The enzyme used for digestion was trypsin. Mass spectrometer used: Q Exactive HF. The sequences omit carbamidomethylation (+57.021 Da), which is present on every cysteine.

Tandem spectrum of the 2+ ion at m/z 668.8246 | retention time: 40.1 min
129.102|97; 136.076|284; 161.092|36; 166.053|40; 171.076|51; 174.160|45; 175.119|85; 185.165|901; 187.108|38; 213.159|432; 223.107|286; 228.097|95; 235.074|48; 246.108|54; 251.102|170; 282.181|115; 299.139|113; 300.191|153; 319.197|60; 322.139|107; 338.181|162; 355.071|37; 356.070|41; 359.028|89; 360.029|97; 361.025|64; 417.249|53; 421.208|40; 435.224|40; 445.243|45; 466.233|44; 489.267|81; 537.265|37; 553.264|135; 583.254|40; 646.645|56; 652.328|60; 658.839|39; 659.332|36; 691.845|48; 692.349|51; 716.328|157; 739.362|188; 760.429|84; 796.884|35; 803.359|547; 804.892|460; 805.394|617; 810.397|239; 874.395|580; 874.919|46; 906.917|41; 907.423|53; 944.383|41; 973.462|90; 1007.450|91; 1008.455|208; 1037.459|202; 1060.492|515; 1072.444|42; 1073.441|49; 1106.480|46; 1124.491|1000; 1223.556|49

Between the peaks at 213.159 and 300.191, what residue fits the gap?
Spacing 87.032 -> serine (S), residue mass 87.032.

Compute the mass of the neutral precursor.
The expression (m/z − 1.00728) × 2 evaluates to 1335.635 Da.

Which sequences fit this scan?
LVSYASYSM[Oxidation]TAK, probability 99%

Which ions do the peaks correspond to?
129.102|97 y1-H2O+; 136.076|284 Imm-Y; 161.092|36 none; 166.053|40 none; 171.076|51 none; 174.160|45 none; 175.119|85 none; 185.165|901 a2+; 187.108|38 internal-VS; 213.159|432 b2+; 223.107|286 internal-SY-CO; 228.097|95 none; 235.074|48 internal-SM[Oxidation]; 246.108|54 none; 251.102|170 internal-SY; 282.181|115 b3-H2O+; 299.139|113 none; 300.191|153 b3+; 319.197|60 y3+; 322.139|107 internal-SYA; 338.181|162 none; 355.071|37 none; 356.070|41 none; 359.028|89 none; 360.029|97 none; 361.025|64 none; 417.249|53 none; 421.208|40 internal-VSYA; 435.224|40 none; 445.243|45 b4-H2O+; 466.233|44 y4+; 489.267|81 y5-CH4SO+; 537.265|37 none; 553.264|135 y5+; 583.254|40 none; 646.645|56 none; 652.328|60 y6-CH4SO+; 658.839|39 none; 659.332|36 none; 691.845|48 none; 692.349|51 none; 716.328|157 y6+; 739.362|188 y7-CH4SO+; 760.429|84 none; 796.884|35 none; 803.359|547 y7+; 804.892|460 none; 805.394|617 none; 810.397|239 y8-CH4SO+; 874.395|580 y8+; 874.919|46 none; 906.917|41 none; 907.423|53 none; 944.383|41 none; 973.462|90 y9-CH4SO+; 1007.450|91 none; 1008.455|208 none; 1037.459|202 y9+; 1060.492|515 y10-CH4SO+; 1072.444|42 none; 1073.441|49 none; 1106.480|46 y10-H2O+; 1124.491|1000 y10+; 1223.556|49 y11+